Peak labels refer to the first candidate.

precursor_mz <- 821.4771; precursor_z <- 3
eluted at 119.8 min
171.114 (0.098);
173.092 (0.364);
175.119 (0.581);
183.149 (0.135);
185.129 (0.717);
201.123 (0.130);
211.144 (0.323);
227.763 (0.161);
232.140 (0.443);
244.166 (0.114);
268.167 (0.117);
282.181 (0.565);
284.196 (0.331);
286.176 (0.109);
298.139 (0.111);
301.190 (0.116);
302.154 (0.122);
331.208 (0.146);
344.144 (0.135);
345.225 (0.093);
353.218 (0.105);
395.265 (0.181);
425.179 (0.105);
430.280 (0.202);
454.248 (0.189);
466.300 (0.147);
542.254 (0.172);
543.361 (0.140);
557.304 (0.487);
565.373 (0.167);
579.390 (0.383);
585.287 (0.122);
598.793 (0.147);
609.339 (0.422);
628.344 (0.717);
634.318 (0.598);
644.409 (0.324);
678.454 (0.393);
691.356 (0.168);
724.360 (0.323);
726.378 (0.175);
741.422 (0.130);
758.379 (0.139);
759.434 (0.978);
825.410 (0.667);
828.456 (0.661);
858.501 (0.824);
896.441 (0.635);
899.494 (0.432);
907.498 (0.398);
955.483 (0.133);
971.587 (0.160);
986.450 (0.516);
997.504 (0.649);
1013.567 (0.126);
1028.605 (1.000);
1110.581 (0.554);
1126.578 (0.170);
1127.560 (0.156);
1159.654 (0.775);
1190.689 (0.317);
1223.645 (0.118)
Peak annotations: 1028.605 = y10; 759.434 = y7; 858.501 = y8; 1159.654 = y11; 185.129 = b2; 175.119 = y1; 282.181 = internal PIA; 232.140 = y2; 678.454 = b7; 284.196 = b3; 644.409 = y6; 1190.689 = b13; 430.280 = y4; 395.265 = internal PIAI; 565.373 = b6; 971.587 = y9; 466.300 = internal PIAIA; 331.208 = y3; 543.361 = y5; 741.422 = y7-H2O; 302.154 = internal LMG; 268.167 = internal AVP
Match: LAVPIAIAQGGQALMGLVDTLVVGR (confidence 0.99)
Mods: none
Monoisotopic mass: 2461.4091 Da
Share of listed intensity explained: 44%
Cleavages seen: 16 of 24
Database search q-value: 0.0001
Protein match: Multidrug-efflux transporter (MXAN_7022, Q1CWT8)
Location: 24-48
Taxon: Myxococcus xanthus

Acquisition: Species sampled: Myxococcus xanthus DK 1622. Digest: trypsin. The mass spectrometer used for acquisition was Q Exactive.